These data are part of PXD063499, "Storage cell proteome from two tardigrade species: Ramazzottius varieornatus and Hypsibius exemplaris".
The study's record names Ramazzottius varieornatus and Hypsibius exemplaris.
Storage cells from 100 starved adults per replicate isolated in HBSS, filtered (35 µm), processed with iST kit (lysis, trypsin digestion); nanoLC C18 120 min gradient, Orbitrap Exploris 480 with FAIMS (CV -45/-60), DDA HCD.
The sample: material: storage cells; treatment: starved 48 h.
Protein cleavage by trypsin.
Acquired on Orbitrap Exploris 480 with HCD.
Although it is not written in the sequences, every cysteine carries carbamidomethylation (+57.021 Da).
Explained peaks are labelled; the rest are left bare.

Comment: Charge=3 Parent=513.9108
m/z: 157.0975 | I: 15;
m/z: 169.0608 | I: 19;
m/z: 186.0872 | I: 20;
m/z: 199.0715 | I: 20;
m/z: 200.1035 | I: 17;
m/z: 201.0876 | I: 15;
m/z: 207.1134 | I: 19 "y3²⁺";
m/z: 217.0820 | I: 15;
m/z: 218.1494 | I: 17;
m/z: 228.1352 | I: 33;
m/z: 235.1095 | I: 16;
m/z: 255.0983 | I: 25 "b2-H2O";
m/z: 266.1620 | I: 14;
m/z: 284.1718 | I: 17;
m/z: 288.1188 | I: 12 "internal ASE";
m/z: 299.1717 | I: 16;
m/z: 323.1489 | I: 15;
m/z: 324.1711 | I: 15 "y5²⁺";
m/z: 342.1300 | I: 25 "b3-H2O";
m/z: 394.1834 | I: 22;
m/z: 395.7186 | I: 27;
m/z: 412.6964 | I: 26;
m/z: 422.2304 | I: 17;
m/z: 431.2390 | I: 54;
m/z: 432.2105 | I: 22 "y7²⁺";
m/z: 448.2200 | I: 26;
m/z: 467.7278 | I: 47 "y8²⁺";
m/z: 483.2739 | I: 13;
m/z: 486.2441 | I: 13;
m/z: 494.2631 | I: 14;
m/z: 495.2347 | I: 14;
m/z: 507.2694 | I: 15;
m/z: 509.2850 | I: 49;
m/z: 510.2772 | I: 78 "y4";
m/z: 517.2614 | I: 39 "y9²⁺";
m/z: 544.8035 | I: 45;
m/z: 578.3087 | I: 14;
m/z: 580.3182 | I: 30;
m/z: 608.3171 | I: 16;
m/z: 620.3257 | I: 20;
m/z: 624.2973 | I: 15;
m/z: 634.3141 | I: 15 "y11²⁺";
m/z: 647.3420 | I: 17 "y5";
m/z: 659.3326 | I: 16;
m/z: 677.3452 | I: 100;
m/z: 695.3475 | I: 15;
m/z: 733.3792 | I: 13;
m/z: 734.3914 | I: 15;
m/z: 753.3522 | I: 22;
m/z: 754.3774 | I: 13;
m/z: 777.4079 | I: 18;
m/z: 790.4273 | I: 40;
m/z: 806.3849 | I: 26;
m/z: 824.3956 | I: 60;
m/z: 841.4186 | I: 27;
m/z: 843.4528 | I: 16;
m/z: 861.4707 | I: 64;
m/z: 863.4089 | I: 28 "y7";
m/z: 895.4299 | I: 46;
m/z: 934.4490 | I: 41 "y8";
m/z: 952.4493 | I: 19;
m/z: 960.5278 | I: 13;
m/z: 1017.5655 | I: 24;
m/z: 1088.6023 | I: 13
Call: [+42.0106]-TESFVASEHPHTR (very strong, 99%)
Modifications: acetylation on the N-terminus
Formula: C66H98N20O23
Explained intensity: 24%
Protein: Galactose-1-phosphate uridylyltransferase (RvY_01212-1, A0A1D1UMN7)
Position in protein: 2-14
Order taken from the database: T1-E2, S3-F4, S7-E8, H11-R13